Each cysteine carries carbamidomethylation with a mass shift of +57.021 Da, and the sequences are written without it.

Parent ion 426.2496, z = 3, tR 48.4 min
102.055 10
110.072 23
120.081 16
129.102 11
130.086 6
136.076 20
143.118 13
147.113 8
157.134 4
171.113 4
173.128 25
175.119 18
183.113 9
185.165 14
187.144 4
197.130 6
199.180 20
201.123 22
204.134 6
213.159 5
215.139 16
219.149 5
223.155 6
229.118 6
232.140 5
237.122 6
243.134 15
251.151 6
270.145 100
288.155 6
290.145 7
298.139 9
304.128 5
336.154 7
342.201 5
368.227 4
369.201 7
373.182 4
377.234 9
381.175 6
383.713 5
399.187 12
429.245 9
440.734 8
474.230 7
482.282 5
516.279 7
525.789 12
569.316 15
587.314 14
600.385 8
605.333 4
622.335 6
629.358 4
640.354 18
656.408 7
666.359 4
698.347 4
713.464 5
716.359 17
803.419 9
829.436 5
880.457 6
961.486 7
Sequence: LLGIGGHLSPQGK
How sure: 99%
Theoretical neutral mass: 1275.7299 Da | Mass error: -2.3 ppm | Share of listed intensity explained: 18% | Cleavages seen: 8 of 12 | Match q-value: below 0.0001 | Protein match: Cadherin EGF LAG seven-pass G-type receptor 2 (CELSR2, Q9HCU4) | Species: Homo sapiens | Measured neutral mass: 1275.727 Da
Fragment assignments: 110.072 = imm. H, 129.102 = y1-H2O+, 130.086 = y1-NH3+, 147.113 = y1+, 199.180 = a2+, 204.134 = y2+, 383.713 = y7++, 429.245 = y4+, 440.734 = y9++, 516.279 = y5+, 525.789 = y11++, 629.358 = y6+, 880.457 = y9+
Probable co-eluting peptide: LSLGTYASLHGR, charge 3, m/z 425.57; its peaks: 175.119 = y1+, 201.123 = b2+, 232.140 = y2+, 369.201 = y3+, 482.282 = y4+, 569.316 = y5+, 640.354 = y6+, 803.419 = y7+, 961.486 = y9+

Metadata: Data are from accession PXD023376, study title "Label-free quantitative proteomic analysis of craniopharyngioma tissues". The origin of the sample is Homo sapiens. Experimental condition: material: tumor tissue; clinical group: adamantinomatous craniopharyngioma. Cleavage enzyme: trypsin. The instrument in this experiment was Q Exactive Plus; ions were fragmented by HCD.